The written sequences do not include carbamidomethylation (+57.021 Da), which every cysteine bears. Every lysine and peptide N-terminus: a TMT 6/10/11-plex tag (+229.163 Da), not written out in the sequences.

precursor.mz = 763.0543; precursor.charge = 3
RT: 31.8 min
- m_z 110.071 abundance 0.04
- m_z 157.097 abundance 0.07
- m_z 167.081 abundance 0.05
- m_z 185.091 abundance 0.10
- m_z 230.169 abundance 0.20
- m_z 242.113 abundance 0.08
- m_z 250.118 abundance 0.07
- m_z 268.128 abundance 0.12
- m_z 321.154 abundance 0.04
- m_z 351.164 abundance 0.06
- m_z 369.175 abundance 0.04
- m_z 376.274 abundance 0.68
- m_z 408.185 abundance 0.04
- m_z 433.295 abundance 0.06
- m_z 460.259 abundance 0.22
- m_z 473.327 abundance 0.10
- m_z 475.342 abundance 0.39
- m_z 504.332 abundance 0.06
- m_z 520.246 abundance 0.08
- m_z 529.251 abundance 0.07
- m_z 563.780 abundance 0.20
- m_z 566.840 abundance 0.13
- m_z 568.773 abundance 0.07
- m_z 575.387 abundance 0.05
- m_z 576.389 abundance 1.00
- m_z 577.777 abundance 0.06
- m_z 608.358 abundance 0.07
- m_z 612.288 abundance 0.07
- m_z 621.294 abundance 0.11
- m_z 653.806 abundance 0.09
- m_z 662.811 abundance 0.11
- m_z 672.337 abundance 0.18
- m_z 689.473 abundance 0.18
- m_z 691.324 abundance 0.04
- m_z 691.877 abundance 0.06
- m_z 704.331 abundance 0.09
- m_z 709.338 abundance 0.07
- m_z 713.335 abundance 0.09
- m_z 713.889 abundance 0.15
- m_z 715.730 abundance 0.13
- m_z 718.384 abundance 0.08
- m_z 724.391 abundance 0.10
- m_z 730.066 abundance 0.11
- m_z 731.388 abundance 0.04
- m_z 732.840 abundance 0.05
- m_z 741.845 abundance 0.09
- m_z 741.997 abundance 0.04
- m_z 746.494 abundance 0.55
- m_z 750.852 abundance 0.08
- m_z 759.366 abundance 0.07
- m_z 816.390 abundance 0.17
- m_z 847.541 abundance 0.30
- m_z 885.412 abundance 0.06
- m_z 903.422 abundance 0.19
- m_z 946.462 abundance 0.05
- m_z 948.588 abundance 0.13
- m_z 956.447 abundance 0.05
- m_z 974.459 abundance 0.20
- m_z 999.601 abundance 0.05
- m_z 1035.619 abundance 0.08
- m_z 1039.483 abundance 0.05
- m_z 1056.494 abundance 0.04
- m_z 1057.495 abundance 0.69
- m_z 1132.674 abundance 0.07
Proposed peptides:
1) TEPDSGSAT[+79.9663]PSTTGITVK (prob. 99%)
Mods: phosphorylation on T9
Mass error: +0.6 ppm
Explained intensity: 66%
Cleavages seen: 15 of 17
Interpreted peaks:
* 376.27 = y1+
* 475.34 = y2+
* 576.39 = y3+
* 689.47 = y4+
* 746.49 = y5+
* 847.54 = y6+
* 948.59 = y7+
* 1035.62 = y8+
* 1132.67 = y9+
* 566.84 = y9++
* 460.26 = b2+
* 672.34 = b4+
* 759.37 = b5+
* 816.39 = b6+
* 903.42 = b7+
* 974.46 = b8+
* 608.36 = y10-H3PO4++
* 885.41 = b7-H2O+
* 956.45 = b8-H2O+
* 1057.50 = b9-H3PO4+
* 946.46 = a8+
* 157.10 = internal PS-CO
* 167.08 = internal PS-H2O
* 185.09 = internal PS
* 230.17 = whole tag

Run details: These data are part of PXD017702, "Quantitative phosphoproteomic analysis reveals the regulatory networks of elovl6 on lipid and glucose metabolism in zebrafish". Source species: Danio rerio. Proteolysis was carried out with trypsin. Spectra from Q Exactive Plus, fragmentation method HCD.